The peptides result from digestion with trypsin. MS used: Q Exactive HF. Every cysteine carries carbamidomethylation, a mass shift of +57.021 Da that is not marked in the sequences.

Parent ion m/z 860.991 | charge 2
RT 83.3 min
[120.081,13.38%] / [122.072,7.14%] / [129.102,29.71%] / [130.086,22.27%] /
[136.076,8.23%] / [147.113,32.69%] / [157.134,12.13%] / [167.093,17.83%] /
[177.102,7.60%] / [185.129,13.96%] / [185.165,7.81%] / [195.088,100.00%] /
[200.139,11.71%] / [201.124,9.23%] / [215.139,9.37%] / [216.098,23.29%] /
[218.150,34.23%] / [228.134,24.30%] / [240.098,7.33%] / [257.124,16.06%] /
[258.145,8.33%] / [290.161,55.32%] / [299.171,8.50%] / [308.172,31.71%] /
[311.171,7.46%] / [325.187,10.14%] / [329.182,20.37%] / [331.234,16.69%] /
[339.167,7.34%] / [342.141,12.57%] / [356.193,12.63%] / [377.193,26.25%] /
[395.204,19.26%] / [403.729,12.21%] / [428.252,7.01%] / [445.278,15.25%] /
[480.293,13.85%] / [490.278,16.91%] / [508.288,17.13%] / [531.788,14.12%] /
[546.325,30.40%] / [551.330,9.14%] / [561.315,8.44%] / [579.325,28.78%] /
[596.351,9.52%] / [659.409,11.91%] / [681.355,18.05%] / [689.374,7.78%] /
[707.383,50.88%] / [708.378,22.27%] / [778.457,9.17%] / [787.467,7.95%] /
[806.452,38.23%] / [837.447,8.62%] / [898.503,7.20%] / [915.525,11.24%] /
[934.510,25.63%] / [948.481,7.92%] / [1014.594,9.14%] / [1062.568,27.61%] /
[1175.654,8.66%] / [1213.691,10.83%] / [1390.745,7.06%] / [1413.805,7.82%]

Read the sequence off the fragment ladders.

Precursor neutral mass is 1719.967 Da (m/z 860.991, charge state 2+).

y fragments, read from the C-terminus, starting with one water and one proton (19.018):
y1 147.113: +128.095 = K
y2 218.150: +71.037 = A
y3 331.234: +113.084 = L/I
y4 445.278: +114.044 = N
y5 546.325: +101.047 = T
y6 659.409: +113.084 = L/I
y7 787.467: +128.058 = Q
y8 915.525: +128.058 = Q
y9 1014.594: +99.069 = V
y11 1213.691: +199.097 = a gap that fits A + Q (order open)
y13 1413.805: +200.114 = a gap that fits L/I + S, or T + V (order open)
MH+ minus the last y ion: 307.17 = a stretch that the mass alone does not identify

b series read N-terminus first; origin at a proton (1.007):
b2 195.088: +194.081 = a gap that fits G + H (order open)
b3 308.172: +113.084 = L/I
b4 395.204: +87.032 = S
b5 508.288: +113.084 = L/I
b6 579.325: +71.037 = A
b7 707.383: +128.058 = Q
b8 806.452: +99.069 = V
b9 934.510: +128.058 = Q
b10 1062.568: +128.058 = Q
b11 1175.654: +113.086 = L/I
b13 1390.745: +215.091 = a gap that fits N + T, or Q + S (order open)
From: last b ion; to: whole peptide (MH+ - H2O); difference: 312.22 = a mass that would fit R + R

That gives {194.081}LSLAQVQQLTNLAK; these steps do not settle the rest. I and L are not distinguished.

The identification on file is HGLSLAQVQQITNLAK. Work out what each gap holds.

194.081: HG, 194.080 by calculation
Whole peptide: calculated 1719.963 Da, measured 1719.967.

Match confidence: confident, 99%
Peak identities: y1-H2O at 129.102 | y1-NH3 at 130.086 | y1 at 147.113 | int. LA-CO at 157.134 | a2 at 167.093 | int. LA at 185.129 | b2 at 195.088 | y2-H2O at 200.139 | y2-NH3 at 201.124 | int. IT at 215.139 | int. TN at 216.098 | y2 at 218.150 | int. QV at 228.134 | int. QQ at 257.124 | int. GLS at 258.145 | b3-H2O at 290.161 | int. AQV at 299.171 | b3 at 308.172 | int. ITN-H2O at 311.171 | int. ITN at 329.182 | y3 at 331.234 | int. QVQ at 356.193 | b4-H2O at 377.193 | b4 at 395.204 | b8++ at 403.729 | y4-NH3 at 428.252 | y4 at 445.278 | a5 at 480.293 | b5-H2O at 490.278 | b5 at 508.288 | b10++ at 531.788 | y5 at 546.325 | a6 at 551.330 | b6-H2O at 561.315 | b6 at 579.325 | y6 at 659.409 | b7-H2O at 689.374 | b7 at 707.383 | a8 at 778.457 | y7 at 787.467 | b8 at 806.452 | y8-NH3 at 898.503 | y8 at 915.525 | b9 at 934.510 | y9 at 1014.594 | b10 at 1062.568 | b11 at 1175.654 | y11 at 1213.691 | b13 at 1390.745 | y13 at 1413.805